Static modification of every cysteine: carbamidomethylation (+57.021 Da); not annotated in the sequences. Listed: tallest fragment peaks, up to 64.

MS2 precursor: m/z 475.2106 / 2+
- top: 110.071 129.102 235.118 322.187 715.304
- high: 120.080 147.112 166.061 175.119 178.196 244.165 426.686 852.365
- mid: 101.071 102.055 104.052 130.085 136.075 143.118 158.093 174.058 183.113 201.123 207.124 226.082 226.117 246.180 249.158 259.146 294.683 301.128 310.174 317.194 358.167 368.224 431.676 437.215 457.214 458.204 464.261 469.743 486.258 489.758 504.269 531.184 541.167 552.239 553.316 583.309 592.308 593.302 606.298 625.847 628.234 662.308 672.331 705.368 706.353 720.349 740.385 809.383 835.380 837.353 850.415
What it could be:
1. PHYDDFR (secure)
Mods: none; Chemical formula: C43H56N12O13; Theoretical neutral mass: 948.4090 Da; Bond coverage: 6 of 6; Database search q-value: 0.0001; Protein match: Lipolysis-stimulated lipoprotein receptor (LSR, Q86X29); Location: 549-555
Assignments:
- 175.12: y1+
- 322.19: y2+
- 437.22: y3+
- 552.24: y4+
- 715.30: y5+
- 852.37: y6+
- 426.69: y6++
- 235.12: b2+
- 628.23: b5+
- 158.09: y1-NH3+
- 207.12: a2+
- 301.13: HY internal
- 531.18: HYDD internal
- 110.07: immonium H
- 120.08: immonium F
- 136.08: immonium Y

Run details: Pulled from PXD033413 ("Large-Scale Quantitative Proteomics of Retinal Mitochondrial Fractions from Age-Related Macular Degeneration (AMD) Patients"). Sample source (organism): Homo sapiens. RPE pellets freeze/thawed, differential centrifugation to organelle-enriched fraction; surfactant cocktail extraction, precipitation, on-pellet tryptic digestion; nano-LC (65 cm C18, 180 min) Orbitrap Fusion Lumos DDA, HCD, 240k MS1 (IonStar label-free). Peptides were produced with trypsin as the protease. The experiment used Orbitrap Fusion Lumos as its mass spectrometer.